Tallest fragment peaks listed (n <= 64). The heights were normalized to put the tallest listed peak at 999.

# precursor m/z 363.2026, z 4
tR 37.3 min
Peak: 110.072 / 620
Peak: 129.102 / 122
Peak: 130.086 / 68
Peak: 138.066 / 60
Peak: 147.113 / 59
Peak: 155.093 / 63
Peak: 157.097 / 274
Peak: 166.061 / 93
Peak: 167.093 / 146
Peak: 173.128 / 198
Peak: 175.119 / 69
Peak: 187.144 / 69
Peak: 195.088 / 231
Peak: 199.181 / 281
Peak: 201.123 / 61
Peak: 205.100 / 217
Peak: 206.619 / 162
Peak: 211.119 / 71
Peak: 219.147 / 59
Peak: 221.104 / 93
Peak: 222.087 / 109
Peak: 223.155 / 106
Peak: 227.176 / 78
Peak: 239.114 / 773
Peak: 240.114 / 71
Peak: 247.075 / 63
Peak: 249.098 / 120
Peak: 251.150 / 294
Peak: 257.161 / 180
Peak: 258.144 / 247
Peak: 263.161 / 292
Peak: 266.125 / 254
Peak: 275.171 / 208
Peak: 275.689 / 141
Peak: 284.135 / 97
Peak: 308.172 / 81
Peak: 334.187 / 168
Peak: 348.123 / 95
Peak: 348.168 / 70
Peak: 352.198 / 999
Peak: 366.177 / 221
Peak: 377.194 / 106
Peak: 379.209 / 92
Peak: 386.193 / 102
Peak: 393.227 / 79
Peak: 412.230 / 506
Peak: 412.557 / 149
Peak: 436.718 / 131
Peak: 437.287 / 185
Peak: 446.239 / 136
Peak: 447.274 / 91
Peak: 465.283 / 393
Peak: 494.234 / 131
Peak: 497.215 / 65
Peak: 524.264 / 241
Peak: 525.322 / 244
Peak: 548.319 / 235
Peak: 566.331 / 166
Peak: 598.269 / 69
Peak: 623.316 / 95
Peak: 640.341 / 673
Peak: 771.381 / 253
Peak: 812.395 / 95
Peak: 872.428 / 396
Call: LTHLITMDLHQK
ID confidence: 50%
Alternatives: LTHIITMDLHQK (50%)
Precursor neutral mass: 1448.781 Da
Annotated peaks for the leading candidate: 352.198 b3, 239.114 int(TH), 640.341 y5, 110.072 H immonium, 412.230 y3, 872.428 y7, 465.283 b4, 251.150 int(HL), 263.161 y4^2+, 199.181 int(LI-CO), 266.125 int(HQ), 771.381 y6, 258.144 y2-NH3, 366.177 int(DLH), 275.171 y2, 437.287 a4, 257.161 y2-H2O, 334.187 b3-H2O, 206.619 y3^2+, 412.557 y10^3+, 446.239 y11^3+, 494.234 int(DLHQ), 436.718 y7^2+, 129.102 y1-H2O, 223.155 int(HL-CO), 377.194 y6-H2O^2+, 386.193 y6^2+, 623.316 y5-NH3, 348.123 int(TMD), 221.104 int(TH-H2O), 379.209 int(LHQ), 447.274 b4-H2O, 227.176 int(LI), 211.119 int(TH-CO), 187.144 a2, 130.086 y1-NH3, 497.215 int(MDLH), 247.075 int(MD), 147.113 y1

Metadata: The sample was taken from Homo sapiens. The experiment used HCD for fragmentation.